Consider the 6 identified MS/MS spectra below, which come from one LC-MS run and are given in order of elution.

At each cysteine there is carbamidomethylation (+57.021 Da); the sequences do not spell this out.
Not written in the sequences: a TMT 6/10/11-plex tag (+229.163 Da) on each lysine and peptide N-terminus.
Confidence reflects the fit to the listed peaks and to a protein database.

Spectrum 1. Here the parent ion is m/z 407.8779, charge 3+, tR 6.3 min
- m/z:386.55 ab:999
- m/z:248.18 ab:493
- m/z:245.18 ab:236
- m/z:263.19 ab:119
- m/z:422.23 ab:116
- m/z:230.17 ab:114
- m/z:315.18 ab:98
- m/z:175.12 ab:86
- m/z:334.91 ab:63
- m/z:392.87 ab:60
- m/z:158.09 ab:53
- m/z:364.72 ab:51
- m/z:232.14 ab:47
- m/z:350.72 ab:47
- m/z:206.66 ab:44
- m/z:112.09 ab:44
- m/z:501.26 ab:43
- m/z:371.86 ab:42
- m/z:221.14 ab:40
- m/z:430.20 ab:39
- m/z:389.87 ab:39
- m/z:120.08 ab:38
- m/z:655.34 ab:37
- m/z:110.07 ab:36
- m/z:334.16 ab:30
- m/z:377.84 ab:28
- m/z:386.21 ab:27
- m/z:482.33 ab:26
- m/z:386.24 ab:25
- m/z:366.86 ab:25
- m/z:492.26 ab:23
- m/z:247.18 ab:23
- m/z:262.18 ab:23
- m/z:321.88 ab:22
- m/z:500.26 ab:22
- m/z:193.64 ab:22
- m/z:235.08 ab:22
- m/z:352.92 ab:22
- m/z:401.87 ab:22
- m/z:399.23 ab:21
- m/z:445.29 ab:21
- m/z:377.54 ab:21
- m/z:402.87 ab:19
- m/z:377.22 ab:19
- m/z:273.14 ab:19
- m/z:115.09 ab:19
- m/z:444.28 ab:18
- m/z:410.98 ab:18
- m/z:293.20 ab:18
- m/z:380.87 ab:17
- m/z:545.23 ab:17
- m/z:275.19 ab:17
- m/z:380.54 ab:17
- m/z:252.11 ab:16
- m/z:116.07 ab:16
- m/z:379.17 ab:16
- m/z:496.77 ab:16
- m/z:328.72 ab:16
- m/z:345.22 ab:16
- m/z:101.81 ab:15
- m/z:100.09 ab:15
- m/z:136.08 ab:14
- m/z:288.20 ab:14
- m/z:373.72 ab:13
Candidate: RINDDM[Oxidation]GR
Reliability: 90%
Matched peaks:
| m/z | ion |
|---|---|
| 386.55 | parent-CH4SO(3+) |
| 422.23 | b(5)(2+) |
| 230.17 | intact tag |
| 315.18 | y(3)-CH4SO |
| 175.12 | y(1) |
| 158.09 | y(1)-NH3 |
| 364.72 | b(4)(2+) |
| 232.14 | y(2) |
| 112.09 | immonium R-NH3 |
| 430.20 | y(4)-CH4SO |
| 482.33 | b(2)-NH3 |
| 193.64 | b(1)(2+) |
| 401.87 | parent-H2O(3+) |
| 545.23 | y(5)-CH4SO |
| 379.17 | y(3) |

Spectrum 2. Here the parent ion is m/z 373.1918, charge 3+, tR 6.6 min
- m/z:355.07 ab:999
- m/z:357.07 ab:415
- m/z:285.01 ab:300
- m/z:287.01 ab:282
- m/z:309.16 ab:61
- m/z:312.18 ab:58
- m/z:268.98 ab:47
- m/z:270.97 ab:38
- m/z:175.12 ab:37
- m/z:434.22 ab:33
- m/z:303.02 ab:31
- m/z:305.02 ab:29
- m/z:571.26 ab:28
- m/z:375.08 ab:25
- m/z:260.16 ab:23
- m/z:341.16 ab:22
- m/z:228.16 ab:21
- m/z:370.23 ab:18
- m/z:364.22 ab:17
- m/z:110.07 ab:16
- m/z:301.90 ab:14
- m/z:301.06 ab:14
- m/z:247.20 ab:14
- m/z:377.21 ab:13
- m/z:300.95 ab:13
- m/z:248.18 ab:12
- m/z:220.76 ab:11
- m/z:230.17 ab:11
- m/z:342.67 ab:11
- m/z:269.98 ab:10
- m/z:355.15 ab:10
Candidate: M[Oxidation]GIGSDHR
Reliability: 90%
Matched peaks:
| m/z | ion |
|---|---|
| 312.18 | y(2) |
| 175.12 | y(1) |
| 434.22 | b(2) |
| 571.26 | y(5) |
| 370.23 | b(2)-CH4SO |
| 110.07 | immonium H |
| 377.21 | b(1) |
| 230.17 | intact tag |

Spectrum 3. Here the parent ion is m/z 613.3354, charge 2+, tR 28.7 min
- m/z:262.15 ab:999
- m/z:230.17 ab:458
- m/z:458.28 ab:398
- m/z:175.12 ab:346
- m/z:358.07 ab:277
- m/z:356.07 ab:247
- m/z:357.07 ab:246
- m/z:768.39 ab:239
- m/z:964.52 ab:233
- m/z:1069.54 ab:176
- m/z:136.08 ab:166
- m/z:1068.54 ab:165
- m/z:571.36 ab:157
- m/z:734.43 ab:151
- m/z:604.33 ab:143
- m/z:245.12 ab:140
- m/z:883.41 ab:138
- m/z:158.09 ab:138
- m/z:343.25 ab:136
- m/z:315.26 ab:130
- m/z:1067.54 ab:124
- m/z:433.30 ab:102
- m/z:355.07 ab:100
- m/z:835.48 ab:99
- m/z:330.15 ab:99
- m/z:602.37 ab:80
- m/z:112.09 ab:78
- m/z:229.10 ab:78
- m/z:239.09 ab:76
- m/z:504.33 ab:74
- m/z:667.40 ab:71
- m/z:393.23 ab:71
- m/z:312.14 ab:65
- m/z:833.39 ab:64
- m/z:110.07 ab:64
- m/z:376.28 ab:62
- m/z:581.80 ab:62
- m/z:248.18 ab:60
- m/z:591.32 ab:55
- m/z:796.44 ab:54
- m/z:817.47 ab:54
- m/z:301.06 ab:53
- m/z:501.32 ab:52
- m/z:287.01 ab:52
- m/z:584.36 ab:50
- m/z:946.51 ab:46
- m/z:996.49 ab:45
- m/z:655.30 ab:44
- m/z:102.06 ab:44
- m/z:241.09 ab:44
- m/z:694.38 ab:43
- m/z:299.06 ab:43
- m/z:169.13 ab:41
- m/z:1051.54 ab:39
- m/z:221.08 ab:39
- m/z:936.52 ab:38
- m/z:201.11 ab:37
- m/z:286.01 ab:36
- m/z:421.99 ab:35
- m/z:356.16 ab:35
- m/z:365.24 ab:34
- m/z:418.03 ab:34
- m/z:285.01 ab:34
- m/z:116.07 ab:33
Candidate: IDIYTESR
Reliability: 99%
Matched peaks:
| m/z | ion |
|---|---|
| 262.15 | y(2) |
| 230.17 | intact tag |
| 458.28 | b(2) |
| 175.12 | y(1) |
| 768.39 | y(6) |
| 964.52 | b(6) |
| 136.08 | immonium Y |
| 571.36 | b(3) |
| 734.43 | b(4) |
| 604.33 | parent-H2O(2+) |
| 245.12 | y(2)-NH3 |
| 883.41 | y(7) |
| 158.09 | y(1)-NH3 |
| 343.25 | b(1) |
| 315.26 | a(1) |
| 835.48 | b(5) |
| 112.09 | immonium R-NH3 |
| 817.47 | b(5)-H2O |
| 946.51 | b(6)-H2O |
| 655.30 | y(5) |
| 102.06 | immonium E |
| 1051.54 | b(7) |
| 936.52 | a(6) |

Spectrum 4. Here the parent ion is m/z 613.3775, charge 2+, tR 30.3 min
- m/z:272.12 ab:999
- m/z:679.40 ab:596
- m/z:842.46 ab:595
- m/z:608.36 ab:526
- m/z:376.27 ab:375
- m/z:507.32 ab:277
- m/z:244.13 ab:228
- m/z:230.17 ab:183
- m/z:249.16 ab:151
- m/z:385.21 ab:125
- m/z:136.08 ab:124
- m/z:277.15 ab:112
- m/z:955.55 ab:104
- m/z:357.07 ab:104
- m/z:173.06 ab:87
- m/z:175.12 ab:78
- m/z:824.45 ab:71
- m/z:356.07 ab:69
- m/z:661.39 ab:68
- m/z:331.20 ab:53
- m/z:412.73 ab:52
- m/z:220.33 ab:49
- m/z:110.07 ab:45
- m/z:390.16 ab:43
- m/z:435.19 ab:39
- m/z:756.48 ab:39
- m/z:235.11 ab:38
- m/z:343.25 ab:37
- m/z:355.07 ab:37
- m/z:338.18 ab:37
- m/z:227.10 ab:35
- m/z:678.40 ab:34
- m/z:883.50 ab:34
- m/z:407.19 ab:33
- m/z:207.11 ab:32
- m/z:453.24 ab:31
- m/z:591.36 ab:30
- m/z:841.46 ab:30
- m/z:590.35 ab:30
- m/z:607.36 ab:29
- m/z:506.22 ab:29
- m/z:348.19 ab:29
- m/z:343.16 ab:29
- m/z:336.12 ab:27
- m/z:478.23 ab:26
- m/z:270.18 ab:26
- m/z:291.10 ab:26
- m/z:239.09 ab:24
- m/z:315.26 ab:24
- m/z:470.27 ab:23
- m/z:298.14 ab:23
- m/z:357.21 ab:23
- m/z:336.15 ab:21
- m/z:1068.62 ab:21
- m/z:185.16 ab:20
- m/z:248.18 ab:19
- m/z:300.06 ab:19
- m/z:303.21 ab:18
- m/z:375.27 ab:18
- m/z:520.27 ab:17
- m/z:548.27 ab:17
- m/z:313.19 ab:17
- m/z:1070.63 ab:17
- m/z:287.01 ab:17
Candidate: IAAGLTPPTR
Reliability: 90%
Matched peaks:
| m/z | ion |
|---|---|
| 230.17 | intact tag |
| 277.15 | y(5)-H2O(2+) |
| 175.12 | y(1) |
| 756.48 | b(6) |
| 343.25 | b(1) |
| 883.50 | y(9) |
| 453.24 | y(4)-NH3 |
| 315.26 | a(1) |
| 470.27 | y(4) |

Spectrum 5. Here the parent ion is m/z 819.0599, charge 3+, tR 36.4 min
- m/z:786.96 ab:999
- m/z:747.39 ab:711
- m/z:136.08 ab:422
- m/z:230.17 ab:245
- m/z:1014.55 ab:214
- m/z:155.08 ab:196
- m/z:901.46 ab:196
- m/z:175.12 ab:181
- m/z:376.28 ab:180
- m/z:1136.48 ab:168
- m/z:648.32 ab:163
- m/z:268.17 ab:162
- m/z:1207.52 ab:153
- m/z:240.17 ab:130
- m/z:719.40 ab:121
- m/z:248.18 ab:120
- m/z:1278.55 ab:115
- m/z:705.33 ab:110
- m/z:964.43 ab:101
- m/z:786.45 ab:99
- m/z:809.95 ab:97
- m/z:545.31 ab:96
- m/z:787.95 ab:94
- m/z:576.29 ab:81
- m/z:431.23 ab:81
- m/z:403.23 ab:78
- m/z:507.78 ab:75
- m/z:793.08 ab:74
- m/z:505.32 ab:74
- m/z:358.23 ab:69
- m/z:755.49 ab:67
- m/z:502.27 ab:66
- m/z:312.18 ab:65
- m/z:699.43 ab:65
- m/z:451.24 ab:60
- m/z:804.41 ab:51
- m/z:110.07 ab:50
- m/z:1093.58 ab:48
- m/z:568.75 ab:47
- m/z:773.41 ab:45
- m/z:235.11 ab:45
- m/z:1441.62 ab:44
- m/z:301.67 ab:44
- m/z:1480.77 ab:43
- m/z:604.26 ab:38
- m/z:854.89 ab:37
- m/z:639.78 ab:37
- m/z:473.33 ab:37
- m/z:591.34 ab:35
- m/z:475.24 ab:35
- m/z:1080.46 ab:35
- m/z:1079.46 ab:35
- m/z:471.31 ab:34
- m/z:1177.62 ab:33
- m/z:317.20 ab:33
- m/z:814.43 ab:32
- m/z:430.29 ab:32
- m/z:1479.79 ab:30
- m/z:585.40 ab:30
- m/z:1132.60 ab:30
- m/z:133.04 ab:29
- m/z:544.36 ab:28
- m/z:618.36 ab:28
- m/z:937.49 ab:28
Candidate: METGVPGLYAAGDCVETYHR
Reliability: 99%
Matched peaks:
| m/z | ion |
|---|---|
| 747.39 | b(5) |
| 136.08 | immonium Y |
| 230.17 | intact tag |
| 1014.55 | b(8) |
| 155.08 | internal PG |
| 901.46 | b(7) |
| 175.12 | y(1) |
| 1136.48 | y(9) |
| 648.32 | b(4) |
| 268.17 | internal PGL |
| 1207.52 | y(10) |
| 719.40 | a(5) |
| 1278.55 | y(11) |
| 705.33 | y(5) |
| 964.43 | y(7) |
| 576.29 | y(4) |
| 431.23 | internal PGLY |
| 502.27 | internal PGLYA |
| 312.18 | y(2) |
| 804.41 | y(6) |
| 110.07 | immonium H |
| 568.75 | y(9)(2+) |
| 235.11 | internal YA |
| 1441.62 | y(12) |
| 604.26 | y(10)(2+) |
| 854.89 | y(15)(2+) |
| 639.78 | y(11)(2+) |
| 475.24 | y(3) |
| 1080.46 | y(8) M+1 |
| 1079.46 | y(8) |
| 1177.62 | b(9) |
| 133.04 | immonium C(cam) |

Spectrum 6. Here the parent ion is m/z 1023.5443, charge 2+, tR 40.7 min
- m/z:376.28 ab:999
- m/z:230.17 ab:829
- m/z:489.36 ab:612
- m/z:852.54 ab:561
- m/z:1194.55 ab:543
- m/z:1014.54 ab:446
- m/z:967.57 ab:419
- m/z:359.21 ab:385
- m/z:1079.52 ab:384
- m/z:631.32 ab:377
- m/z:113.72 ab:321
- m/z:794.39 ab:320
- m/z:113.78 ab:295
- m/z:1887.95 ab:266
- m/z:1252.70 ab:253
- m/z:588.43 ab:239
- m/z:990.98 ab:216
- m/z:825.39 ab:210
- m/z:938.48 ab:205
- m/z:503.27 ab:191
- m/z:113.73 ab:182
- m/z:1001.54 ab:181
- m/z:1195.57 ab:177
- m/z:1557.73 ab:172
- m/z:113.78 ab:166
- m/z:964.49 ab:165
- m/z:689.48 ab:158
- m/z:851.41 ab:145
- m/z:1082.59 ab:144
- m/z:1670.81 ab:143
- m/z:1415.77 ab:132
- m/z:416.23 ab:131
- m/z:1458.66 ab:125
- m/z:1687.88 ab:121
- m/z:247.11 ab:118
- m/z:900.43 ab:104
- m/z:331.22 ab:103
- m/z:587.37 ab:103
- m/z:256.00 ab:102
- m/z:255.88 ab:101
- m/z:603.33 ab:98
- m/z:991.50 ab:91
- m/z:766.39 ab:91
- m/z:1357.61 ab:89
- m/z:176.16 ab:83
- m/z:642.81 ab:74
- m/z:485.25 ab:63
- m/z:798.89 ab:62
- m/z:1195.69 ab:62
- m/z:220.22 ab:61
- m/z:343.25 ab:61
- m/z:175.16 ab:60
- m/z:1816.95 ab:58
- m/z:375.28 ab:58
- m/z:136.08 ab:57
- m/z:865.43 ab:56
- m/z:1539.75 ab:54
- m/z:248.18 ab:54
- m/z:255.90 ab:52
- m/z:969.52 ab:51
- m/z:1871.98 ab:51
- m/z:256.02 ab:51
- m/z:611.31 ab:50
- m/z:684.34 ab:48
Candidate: EGSQYGLDDYTVLK
Reliability: 99%
Matched peaks:
| m/z | ion |
|---|---|
| 376.28 | y(1) |
| 230.17 | intact tag |
| 489.36 | y(2) |
| 852.54 | y(5) |
| 1194.55 | b(9) |
| 1014.54 | parent-H2O(2+) |
| 967.57 | y(6) |
| 359.21 | b(1) |
| 1079.52 | b(8) |
| 631.32 | b(4) |
| 794.39 | b(5) |
| 1252.70 | y(9) |
| 588.43 | y(3) |
| 503.27 | b(3) |
| 1557.73 | b(12) |
| 964.49 | b(7) |
| 689.48 | y(4) |
| 851.41 | b(6) |
| 1082.59 | y(7) |
| 1670.81 | b(13) |
| 1415.77 | y(10) |
| 416.23 | b(2) |
| 1458.66 | b(11) |
| 1687.88 | y(13) |
| 331.22 | a(1) |
| 603.33 | a(4) |
| 766.39 | a(5) |
| 1357.61 | b(10) |
| 485.25 | b(3)-H2O |
| 136.08 | immonium Y |

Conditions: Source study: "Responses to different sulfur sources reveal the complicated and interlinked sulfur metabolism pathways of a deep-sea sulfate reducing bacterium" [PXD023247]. This sample is of Oceanidesulfovibrio marinus origin. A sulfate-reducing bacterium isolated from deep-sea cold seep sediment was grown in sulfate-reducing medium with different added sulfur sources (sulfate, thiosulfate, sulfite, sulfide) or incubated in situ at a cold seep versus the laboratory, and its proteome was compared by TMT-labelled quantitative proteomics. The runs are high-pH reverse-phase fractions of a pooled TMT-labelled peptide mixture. Conditions of this sample: run type: fraction series; strain: CS1; material: cells. Proteins were proteolysed with trypsin. Instrument: Q Exactive Plus (fragmentation by HCD).